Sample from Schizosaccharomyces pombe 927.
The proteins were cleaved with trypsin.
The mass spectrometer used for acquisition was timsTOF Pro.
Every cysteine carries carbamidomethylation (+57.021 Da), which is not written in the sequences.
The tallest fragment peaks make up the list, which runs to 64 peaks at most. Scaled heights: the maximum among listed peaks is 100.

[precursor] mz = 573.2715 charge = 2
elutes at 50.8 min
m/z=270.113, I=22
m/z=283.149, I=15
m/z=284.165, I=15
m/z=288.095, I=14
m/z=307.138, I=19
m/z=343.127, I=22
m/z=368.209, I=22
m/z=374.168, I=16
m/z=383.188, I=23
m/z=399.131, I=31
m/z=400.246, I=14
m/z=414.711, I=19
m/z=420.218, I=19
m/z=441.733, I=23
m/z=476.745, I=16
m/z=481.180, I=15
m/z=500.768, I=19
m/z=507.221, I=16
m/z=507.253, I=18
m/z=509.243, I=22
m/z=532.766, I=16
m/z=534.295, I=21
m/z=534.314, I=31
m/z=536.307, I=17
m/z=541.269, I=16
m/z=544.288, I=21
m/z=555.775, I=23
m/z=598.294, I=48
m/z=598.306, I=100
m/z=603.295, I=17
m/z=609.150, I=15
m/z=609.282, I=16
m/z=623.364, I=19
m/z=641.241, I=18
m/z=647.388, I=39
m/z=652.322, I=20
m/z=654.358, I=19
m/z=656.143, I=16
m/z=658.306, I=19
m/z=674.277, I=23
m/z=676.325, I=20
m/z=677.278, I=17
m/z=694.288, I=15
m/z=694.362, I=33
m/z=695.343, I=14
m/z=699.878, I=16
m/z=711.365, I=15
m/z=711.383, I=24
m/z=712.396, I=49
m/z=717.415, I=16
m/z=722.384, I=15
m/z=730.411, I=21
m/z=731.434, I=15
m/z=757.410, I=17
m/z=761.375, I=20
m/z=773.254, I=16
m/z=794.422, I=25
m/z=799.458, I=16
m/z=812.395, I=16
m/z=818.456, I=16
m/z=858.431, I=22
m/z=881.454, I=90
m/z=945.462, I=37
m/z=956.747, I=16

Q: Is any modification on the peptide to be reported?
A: Yes. On the peptide: oxidation on M4 and oxidation on M7.

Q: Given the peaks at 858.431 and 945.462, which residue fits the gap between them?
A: Peak-to-peak difference 87.031; matches serine (S), residue mass 87.032.

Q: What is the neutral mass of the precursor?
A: Multiplying (m/z − 1.00728) by 2 gives a neutral mass of 1144.528 Da.

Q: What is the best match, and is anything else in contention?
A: EASM[Oxidation]IYM[Oxidation]LR, 99%

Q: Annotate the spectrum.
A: 598.306: y4+, 711.383: y5+ +I, 858.431: y6+ +M[Oxidation], 945.462: y7+ +S, 647.388: y5-CH4SO+, 694.362: y5-NH3+, 794.422: y6-CH4SO+, 881.454: y7-CH4SO+, 270.113: b3-H2O+, 541.269: p-CH4SO++

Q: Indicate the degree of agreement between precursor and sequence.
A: With a calculated m/z of 573.2701, the error comes to +2.4 ppm.